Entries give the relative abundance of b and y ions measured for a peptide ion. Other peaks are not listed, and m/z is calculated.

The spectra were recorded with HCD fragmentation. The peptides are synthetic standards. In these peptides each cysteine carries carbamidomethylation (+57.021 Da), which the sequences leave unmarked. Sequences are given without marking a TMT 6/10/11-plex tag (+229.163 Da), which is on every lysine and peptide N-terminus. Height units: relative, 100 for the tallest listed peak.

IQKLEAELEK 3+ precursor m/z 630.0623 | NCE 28
> 343.254 (21) b1
> 376.276 (26) y1
> 414.789 (20) b3++
> 471.331 (31) b4++
> 505.318 (24) y2
> 535.852 (100) b5++
> 571.371 (34) b6++
> 618.402 (26) y3
> 635.892 (66) b7++
> 692.434 (26) b8++
> 709.437 (7) y8++
> 756.956 (18) b9++
> 773.466 (23) y9++
> 818.482 (24) y5
> 947.525 (6) y6
> 1060.609 (3) y7

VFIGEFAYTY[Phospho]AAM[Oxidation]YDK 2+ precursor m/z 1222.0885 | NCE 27
> 329.239 (41) b1
> 376.276 (100) y1
> 476.307 (26) b2
> 491.303 (15) y2
> 589.391 (43) b3
> 646.413 (10) b4
> 654.366 (14) y3
> 775.455 (33) b5
> 801.401 (9) y4
> 872.439 (10) y5
> 922.524 (40) b6
> 943.476 (19) y6
> 993.561 (34) b7
> 1156.624 (19) b8
> 1186.505 (12) y7
> 1287.553 (14) y8
> 1450.616 (16) y9
> 1521.653 (14) y10
> 1668.722 (9) y11
> 1854.786 (11) y13

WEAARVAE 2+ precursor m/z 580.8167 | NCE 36
> 148.060 (37) y1
> 219.098 (34) y2
> 308.674 (6) y6++
> 318.166 (4) y3
> 416.250 (31) b1
> 422.237 (92) b5++
> 471.772 (17) b6++
> 474.267 (9) y4
> 507.290 (42) b7++
> 545.292 (60) b2
> 616.329 (100) b3
> 687.366 (26) b4
> 745.384 (41) y7

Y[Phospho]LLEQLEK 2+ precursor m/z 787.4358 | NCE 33
> 376.276 (100) y1
> 473.200 (64) b1
> 505.318 (52) y2
> 586.284 (40) b2
> 618.402 (45) y3
> 699.368 (50) b3
> 746.461 (55) y4
> 828.411 (59) b4
> 875.504 (44) y5
> 956.469 (35) b5
> 988.588 (31) y6
> 1069.553 (23) b6
> 1101.672 (30) y7
> 1198.596 (35) b7

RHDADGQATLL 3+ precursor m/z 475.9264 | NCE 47
> 132.102 (25) y1
> 193.639 (2) b1++
> 245.186 (7) y2
> 262.169 (6) b2++
> 319.682 (70) b3++
> 355.201 (11) b4++
> 386.271 (16) b1
> 412.714 (100) b5++
> 441.225 (54) b6++
> 505.254 (57) b7++
> 523.330 (3) b2
> 540.773 (3) b8++
> 638.357 (9) b3
> 824.421 (13) b5
> 881.443 (11) b6
> 1009.501 (5) b7

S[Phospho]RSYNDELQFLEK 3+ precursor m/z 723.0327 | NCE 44
> 376.276 (100) y1
> 397.169 (3) b1
> 505.318 (68) y2
> 516.721 (12) b6++
> 581.242 (6) b7++
> 618.402 (37) y3
> 765.471 (23) y4
> 893.529 (4) y5

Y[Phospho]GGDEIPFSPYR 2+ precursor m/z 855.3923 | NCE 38
> 175.119 (58) y1
> 338.182 (8) y2
> 435.235 (33) y3
> 473.200 (30) b1
> 522.267 (22) y4
> 530.221 (6) b2
> 587.243 (4) b3
> 669.336 (7) y5
> 702.270 (78) b4
> 766.388 (100) y6
> 831.312 (88) b5
> 879.472 (33) y7
> 944.396 (70) b6
> 1008.515 (48) y8
> 1180.563 (4) y10
> 1188.518 (6) b8
> 1237.585 (17) y11
> 1535.666 (10) b11

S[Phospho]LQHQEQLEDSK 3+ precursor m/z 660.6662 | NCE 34
> 376.276 (34) y1
> 388.189 (29) b4++
> 397.169 (6) b1
> 452.218 (51) b5++
> 463.308 (100) y2
> 510.253 (3) b2
> 516.739 (55) b6++
> 578.335 (66) y3
> 580.769 (39) b7++
> 637.311 (8) b8++
> 638.311 (38) b3
> 671.844 (6) y9++
> 701.832 (4) b9++
> 707.377 (76) y4
> 759.345 (3) b10++
> 775.370 (26) b4
> 820.461 (50) y5
> 948.520 (16) y6
> 1077.562 (22) y7
> 1205.621 (4) y8